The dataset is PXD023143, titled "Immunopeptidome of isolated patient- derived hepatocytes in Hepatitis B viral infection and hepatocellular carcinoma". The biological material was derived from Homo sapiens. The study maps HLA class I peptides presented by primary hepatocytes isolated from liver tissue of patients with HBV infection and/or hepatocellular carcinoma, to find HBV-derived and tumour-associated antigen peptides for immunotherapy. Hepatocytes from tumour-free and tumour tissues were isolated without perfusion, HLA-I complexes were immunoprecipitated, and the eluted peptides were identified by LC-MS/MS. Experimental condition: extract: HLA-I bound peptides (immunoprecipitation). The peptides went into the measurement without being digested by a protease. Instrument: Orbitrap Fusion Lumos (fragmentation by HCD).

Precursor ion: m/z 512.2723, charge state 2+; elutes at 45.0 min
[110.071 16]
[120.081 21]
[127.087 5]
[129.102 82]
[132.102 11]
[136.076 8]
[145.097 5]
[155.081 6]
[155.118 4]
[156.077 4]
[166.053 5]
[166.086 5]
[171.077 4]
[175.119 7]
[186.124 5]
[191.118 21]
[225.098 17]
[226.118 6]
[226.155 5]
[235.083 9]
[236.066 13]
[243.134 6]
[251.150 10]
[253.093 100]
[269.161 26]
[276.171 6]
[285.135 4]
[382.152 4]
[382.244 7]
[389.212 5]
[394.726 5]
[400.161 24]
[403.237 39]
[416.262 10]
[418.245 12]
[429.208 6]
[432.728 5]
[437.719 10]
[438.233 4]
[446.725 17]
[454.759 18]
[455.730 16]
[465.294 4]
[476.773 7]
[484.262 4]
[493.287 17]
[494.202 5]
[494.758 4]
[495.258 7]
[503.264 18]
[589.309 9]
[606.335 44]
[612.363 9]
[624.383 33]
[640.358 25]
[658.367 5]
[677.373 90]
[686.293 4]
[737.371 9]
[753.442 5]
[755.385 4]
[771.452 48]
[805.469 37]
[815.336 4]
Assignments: Imm-H at 110.07; Imm-F at 120.08; y1 at 132.10; a2 at 225.10; b2-H2O at 235.08; y2-H2O at 251.15; b2 at 253.09; y2 at 269.16; b3-H2O at 382.15; y3 at 382.24; b3 at 400.16; b8-H2O^2 at 437.72; b8^2 at 446.73; y8^2 at 454.76; precursor-H2O^2 at 503.26; y6 at 624.38; b7-H2O at 737.37; b7 at 755.39; y7 at 771.45
Call: DHFGGKLHL (99%)
Elemental formula: C47H70N14O12
Theoretical neutral mass: 1022.5298 Da
Precursor error: +0.3 ppm
Matched intensity: 41%
Cleavages seen: 6 of 8